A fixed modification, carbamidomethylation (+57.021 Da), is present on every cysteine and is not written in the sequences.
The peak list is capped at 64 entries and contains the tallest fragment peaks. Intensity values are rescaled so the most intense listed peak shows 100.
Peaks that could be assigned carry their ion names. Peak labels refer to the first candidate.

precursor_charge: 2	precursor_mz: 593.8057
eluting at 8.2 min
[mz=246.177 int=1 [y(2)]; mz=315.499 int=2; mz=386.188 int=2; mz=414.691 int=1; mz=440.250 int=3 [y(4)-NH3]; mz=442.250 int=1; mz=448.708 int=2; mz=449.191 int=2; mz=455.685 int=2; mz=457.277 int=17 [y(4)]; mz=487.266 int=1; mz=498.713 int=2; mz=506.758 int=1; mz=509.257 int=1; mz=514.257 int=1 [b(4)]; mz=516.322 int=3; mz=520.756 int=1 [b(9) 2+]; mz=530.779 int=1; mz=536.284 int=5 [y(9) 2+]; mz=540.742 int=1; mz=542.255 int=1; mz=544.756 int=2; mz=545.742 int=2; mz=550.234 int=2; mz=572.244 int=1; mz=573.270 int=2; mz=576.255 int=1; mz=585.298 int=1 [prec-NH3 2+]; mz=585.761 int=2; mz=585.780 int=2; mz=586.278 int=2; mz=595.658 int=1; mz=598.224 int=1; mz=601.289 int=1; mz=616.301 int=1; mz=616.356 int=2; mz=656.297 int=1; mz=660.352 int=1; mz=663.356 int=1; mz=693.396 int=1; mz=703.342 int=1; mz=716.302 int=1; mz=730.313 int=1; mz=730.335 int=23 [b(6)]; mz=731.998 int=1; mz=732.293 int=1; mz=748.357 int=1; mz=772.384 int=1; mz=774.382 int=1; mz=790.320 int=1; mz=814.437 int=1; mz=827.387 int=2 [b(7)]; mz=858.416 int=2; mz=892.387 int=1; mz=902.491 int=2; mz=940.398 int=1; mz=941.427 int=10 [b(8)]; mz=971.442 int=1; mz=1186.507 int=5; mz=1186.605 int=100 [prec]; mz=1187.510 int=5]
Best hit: DREITDPNVK
Probability: 99%
Modified residues: none
Elemental formula: C49H83N15O19
Error: -1.8 ppm
Protein: Transcriptional regulatory protein UME6 (UME6, P39001)
Position in protein: 346-355
Taxon: Saccharomyces cerevisiae

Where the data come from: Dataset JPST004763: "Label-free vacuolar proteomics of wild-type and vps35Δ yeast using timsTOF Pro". The material is from Saccharomyces cerevisiae. Sample details: strain: BY4741; material: isolated vacuoles; genotype: vps35 deletion; time: stationary phase. Digest: trypsin. Which instrument? timsTOF Pro.